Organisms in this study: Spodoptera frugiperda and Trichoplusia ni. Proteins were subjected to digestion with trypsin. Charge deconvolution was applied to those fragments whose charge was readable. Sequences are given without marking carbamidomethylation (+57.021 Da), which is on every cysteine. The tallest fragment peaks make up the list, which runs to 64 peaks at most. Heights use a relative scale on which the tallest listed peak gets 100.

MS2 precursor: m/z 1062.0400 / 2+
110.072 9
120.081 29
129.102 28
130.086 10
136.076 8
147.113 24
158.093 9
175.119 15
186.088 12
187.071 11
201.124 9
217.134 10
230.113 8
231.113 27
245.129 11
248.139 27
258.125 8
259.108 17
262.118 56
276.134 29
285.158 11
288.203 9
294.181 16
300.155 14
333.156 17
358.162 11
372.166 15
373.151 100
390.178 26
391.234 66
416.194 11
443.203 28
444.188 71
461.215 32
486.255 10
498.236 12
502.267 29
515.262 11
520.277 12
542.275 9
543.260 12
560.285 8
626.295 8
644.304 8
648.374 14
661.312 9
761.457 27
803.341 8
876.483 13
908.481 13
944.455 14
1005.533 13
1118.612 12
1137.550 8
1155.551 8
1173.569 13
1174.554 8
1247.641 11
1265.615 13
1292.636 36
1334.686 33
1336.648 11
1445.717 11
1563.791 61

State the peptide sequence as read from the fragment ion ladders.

For the precursor at m/z 1062.0400 in charge state 2+, the neutral mass is 2122.065 Da.

y series, C-terminal end first, starting from the mass of water plus a proton (19.018):
y1 147.113: +128.095 = K
y2 294.181: +147.068 = F
y3 391.234: +97.053 = P
y4 520.277: +129.043 = E
y5 648.374: +128.097 = K
y6 761.457: +113.083 = L/I
y7 876.483: +115.026 = D
y8 1005.533: +129.050 = E
y9 1118.612: +113.079 = L/I
y11 1334.686: +216.074 = tentatively D + T, or E + S, order unknown
y13 1563.791: +229.105 = tentatively Q + T, order unknown
What is left from the last y ion to MH+: 559.28 = an unread stretch

The b series goes from the N-terminus, and its starting value is a proton (1.007):
b2 276.134: +275.127 = tentatively F + Q, or K + M(+15.99), order unknown
b3 390.178: +114.044 = N
b4 461.215: +71.037 = A
b5 560.285: +99.070 = V

What the steps support is (275.127 Da)NAV(229.105 Da)(216.074 Da)LEDLKEPFK; they leave the rest open. Leu and Ile weigh the same, so both are written L.

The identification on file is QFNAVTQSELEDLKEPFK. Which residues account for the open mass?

The gap of 275.127 is QF, calculated 275.127.
The gap of 229.105 is TQ, calculated 229.106.
The gap of 216.074 is SE, calculated 216.075.
Calculated mass 2122.058 Da; observed 2122.065 Da.

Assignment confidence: 0.99
Labelled peaks: 147.11 (y1) | 294.18 (y2) | 391.23 (y3) | 520.28 (y4) | 648.37 (y5) | 761.46 (y6) | 876.48 (y7) | 1005.53 (y8) | 1118.61 (y9) | 1334.69 (y11) | 1563.79 (y13) | 276.13 (b2) | 390.18 (b3) | 461.22 (b4) | 560.29 (b5) | 129.10 (y1-H2O) | 130.09 (y1-NH3) | 502.27 (y4-H2O) | 1445.72 (y12-NH3) | 258.13 (b2-H2O) | 259.11 (b2-NH3) | 372.17 (b3-H2O) | 373.15 (b3-NH3) | 443.20 (b4-H2O) | 444.19 (b4-NH3) | 542.28 (b5-H2O) | 543.26 (b5-NH3) | 644.30 (b6-NH3) | 248.14 (a2) | 158.09 (NA-CO internal) | 186.09 (NA internal) | 201.12 (VT internal) | 217.13 (PF-CO internal) | 230.11 (TQ internal) | 245.13 (PF internal) | 262.12 (FN internal) | 285.16 (NAV internal) | 333.16 (FNA internal) | 358.16 (LED internal) | 486.26 (EDLK internal) | 120.08 (imm(F))